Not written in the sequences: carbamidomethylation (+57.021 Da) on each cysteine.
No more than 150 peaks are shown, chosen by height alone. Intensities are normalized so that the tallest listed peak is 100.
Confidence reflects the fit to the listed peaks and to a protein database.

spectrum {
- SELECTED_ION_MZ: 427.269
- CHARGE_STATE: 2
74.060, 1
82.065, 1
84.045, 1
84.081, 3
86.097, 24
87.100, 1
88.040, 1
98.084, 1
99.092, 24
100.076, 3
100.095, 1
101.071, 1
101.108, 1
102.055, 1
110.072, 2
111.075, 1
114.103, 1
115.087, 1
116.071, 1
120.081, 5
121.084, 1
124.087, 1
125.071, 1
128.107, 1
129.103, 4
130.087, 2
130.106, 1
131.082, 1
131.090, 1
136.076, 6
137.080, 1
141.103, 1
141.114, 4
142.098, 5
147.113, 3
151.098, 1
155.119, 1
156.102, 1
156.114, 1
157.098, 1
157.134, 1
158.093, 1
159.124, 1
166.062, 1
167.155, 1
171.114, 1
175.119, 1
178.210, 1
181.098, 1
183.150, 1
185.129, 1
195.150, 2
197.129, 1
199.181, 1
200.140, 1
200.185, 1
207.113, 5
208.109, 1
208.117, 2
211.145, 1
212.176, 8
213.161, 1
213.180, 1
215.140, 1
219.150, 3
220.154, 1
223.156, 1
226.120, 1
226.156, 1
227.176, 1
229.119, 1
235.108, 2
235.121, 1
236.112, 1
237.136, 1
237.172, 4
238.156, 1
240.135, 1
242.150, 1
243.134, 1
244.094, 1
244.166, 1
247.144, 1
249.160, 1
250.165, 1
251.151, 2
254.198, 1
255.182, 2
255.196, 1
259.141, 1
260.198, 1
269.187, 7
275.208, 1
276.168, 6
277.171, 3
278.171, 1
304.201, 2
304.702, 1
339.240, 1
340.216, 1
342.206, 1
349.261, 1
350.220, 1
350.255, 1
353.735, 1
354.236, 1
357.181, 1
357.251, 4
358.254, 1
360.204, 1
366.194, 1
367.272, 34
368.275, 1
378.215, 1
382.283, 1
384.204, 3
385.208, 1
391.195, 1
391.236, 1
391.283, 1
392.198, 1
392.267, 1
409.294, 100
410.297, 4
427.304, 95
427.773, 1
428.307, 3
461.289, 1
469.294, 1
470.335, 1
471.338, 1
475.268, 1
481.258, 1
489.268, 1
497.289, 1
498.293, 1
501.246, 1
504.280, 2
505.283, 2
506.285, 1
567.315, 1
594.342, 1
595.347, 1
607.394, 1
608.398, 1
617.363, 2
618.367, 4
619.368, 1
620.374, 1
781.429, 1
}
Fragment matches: 84.08 -> imm K-NH3; 86.10 -> imm L/I; 87.10 -> imm L/I 13C; 88.04 -> imm D; 101.11 -> imm K; 128.11 -> a1; 129.10 -> y1-H2O; 130.09 -> y1-NH3; 130.11 -> y1-H2O 13C; 131.09 -> y1-NH3 13C; 147.11 -> y1; 156.10 -> b1; 226.16 -> y2-H2O; 244.17 -> y2; 269.19 -> b2; 339.24 -> y3-H2O; 357.25 -> y3; 358.25 -> y3 13C; 470.34 -> y4; 471.34 -> y4 13C
Proposed sequence: (ac)-ILDILPK, fairly confident, 90%
Modifications: acetylation on the N-terminus | Neutral mass: 852.523 Da | Order not fixed by the main ion series: none

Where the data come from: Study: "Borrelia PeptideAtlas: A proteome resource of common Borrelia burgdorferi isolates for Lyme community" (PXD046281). Sample species: Borreliella burgdorferi. Sample details: run type: fraction series; strain: B31-5A4; extract: total proteome, high pH reversed-phase fractionation; fraction: fraction 13.